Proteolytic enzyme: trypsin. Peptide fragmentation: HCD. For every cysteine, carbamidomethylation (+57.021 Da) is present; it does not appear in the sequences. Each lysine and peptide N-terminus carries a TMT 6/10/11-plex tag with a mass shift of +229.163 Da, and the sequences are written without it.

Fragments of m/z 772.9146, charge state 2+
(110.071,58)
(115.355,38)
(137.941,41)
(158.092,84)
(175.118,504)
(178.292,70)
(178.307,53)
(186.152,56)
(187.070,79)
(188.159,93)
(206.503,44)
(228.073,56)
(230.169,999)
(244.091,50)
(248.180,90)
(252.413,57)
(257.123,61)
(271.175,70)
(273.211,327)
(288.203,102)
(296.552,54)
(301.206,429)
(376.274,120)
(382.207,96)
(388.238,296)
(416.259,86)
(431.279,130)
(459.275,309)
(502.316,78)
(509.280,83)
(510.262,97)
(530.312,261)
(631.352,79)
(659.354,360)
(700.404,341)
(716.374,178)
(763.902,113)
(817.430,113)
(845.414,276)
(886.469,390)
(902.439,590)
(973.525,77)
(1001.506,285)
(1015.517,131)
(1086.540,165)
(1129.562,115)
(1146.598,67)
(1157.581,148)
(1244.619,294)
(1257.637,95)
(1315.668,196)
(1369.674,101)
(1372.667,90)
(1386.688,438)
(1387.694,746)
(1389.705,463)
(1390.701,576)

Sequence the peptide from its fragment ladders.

The precursor ion (m/z 772.9146, charge 2+) has a neutral mass of 1543.815 Da.

y series | from C-terminus | start H2O + H+ (19.018):
y1 175.118: +156.100 = R
y2 288.203: +113.085 = L/I
y3 416.259: +128.056 = Q
y 700.404: +284.145 = a gap that fits F + H, or Q + R (order open)
y 886.469: +186.065 = a gap that fits W, or A + D, or E + G (order open)
y 1015.517: +129.048 = E
y 1086.540: +71.023 = A
y 1157.581: +71.041 = A
y 1244.619: +87.038 = S
From the final y ion to the full peptide (MH+): 300.20 = A with the terminal +229.16

b-ion series, N-terminus onward, starting at 1.007 (a proton):
b1 301.206: +300.199 = A with the terminal +229.16
b2 388.238: +87.032 = S
b3 459.275: +71.037 = A
b4 530.312: +71.037 = A
b5 659.354: +129.042 = E
b6 716.374: +57.020 = G
b7 845.414: +129.040 = E
b8 902.439: +57.025 = G
b9 1001.506: +99.067 = V
b10 1129.562: +128.056 = Q
The gap from the last b ion to the whole peptide (MH+, less water) is 397.25, which corresponds to a gap that this step does not resolve

ASAAEGEGVQQLR is the matched peptide, and its calculated mass is 1543.816 Da. These steps cannot tell L from I.

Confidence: 99%
Labelled peaks: {"whole tag": 230.169, "b8": 902.439, "y1": 175.118, "b1": 301.206, "y8": 886.469, "b5": 659.354, "y6": 700.404, "a1": 273.211, "b3": 459.275, "b2": 388.238, "y12": 1244.619, "b9": 1001.506, "b7": 845.414, "b4": 530.312, "b6": 716.374, "y10": 1086.540, "y11": 1157.581, "y9": 1015.517, "a3": 431.279, "b10": 1129.562, "p-18(2+)": 763.902, "y2": 288.203, "y3": 416.259, "y1-17": 158.092, "int EG": 187.070, "a4": 502.316, "y2-17": 271.175, "int QQ": 257.123, "int GEG": 244.091}